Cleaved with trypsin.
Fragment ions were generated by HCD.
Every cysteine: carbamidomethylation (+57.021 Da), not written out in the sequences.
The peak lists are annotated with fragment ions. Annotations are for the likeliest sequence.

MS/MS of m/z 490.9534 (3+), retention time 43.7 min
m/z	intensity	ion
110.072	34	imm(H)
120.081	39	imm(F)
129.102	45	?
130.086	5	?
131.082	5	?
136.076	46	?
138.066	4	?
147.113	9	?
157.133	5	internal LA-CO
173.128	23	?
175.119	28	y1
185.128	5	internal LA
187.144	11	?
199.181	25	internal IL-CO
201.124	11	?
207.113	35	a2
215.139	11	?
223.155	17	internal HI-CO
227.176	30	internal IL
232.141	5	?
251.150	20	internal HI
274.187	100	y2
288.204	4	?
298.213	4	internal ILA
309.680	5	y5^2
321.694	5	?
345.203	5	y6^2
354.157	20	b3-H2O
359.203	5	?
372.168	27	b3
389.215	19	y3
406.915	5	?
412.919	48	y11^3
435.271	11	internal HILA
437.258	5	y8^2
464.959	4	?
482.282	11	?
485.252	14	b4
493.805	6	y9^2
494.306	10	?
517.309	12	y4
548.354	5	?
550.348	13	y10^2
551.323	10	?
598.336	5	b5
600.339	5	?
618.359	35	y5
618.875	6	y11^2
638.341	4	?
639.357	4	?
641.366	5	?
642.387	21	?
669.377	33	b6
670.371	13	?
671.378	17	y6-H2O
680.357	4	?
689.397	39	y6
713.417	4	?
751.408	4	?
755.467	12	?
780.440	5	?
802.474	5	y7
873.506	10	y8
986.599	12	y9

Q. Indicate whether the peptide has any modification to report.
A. No, none to report.

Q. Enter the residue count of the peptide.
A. Peptide length = 13 residues.

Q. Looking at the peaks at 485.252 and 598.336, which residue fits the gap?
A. The distance between the peaks is 113.084, which fits the residue mass of leucine or isoleucine (L/I), 113.084.

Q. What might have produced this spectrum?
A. SFHILAIATKDVR [0.99]